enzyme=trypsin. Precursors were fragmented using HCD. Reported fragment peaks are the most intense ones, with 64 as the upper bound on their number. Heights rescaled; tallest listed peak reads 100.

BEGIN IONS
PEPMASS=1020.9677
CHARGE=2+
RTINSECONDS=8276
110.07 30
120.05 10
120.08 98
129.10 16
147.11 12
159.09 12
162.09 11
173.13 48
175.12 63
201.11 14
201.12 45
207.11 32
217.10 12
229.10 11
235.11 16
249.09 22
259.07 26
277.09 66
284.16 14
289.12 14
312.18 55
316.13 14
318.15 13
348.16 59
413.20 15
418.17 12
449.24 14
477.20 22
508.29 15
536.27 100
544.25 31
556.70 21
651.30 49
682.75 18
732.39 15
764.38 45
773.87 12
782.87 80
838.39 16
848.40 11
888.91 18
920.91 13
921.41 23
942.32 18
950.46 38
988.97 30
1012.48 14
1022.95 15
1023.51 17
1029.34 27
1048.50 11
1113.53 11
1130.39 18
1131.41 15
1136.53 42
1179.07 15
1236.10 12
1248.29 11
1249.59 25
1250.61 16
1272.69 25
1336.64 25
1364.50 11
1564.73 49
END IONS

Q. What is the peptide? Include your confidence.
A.
#1 SIM[Oxidation]EPMSLDAWLDSHHR: high, 99%

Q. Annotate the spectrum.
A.
y4	536.27
y13++	782.87
M[Oxidation]E internal	277.09
y1	175.12
b3	348.16
y2	312.18
y5	651.30
y13	1564.73
a2	173.13
b2	201.12
y6	764.38
y9	1136.53
y7	950.46
PMSLD internal	544.25
p-CH4SO++	988.97
imm H	110.07
M[Oxidation]E-H2O internal	259.07
y11	1336.64
y15++ M+1	921.41
M[Oxidation]E-CO internal	249.09
b4	477.20
y15-CH4SO++	888.91
y14-H2O++	838.39
b4-CH4SO	413.20
b3-CH4SO	284.16
PM-CO internal	201.11
y15++	920.91
imm W	159.09
y13-H2O++	773.87
PM internal	229.10

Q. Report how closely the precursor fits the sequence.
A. Error +0.7 ppm vs. calculated m/z 1020.9669.